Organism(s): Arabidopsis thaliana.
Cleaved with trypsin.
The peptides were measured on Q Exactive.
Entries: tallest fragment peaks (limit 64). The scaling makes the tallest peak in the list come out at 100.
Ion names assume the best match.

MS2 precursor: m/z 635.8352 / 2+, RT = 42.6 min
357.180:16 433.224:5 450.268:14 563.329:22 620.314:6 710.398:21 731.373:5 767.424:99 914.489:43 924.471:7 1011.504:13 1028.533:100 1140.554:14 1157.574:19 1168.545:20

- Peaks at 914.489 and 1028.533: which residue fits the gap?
  The residue matching the gap of 114.044 is asparagine (N), residue mass 114.043.

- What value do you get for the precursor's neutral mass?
  1269.656 Da = 2 × (m/z − 1.00728).

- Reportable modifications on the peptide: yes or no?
  Modifications to report: none.

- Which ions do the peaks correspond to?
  {"357.18": "b3", "433.22": "y3-NH3", "563.33": "y4", "710.40": "y5", "767.42": "y6", "914.49": "y7", "1011.50": "y8-NH3", "1028.53": "y8", "1140.55": "y9-NH3", "1157.57": "y9"}

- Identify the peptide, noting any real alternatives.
  LENFGFIQFR [99%]

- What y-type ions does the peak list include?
  y4, y5, y6, y7, y8 and y9.

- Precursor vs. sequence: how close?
  Expected m/z 635.8326; deviation +4.1 ppm.

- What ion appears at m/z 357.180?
  The identity of the m/z 357.180 peak is b3: the first 3 residues (LEN), charge 1+.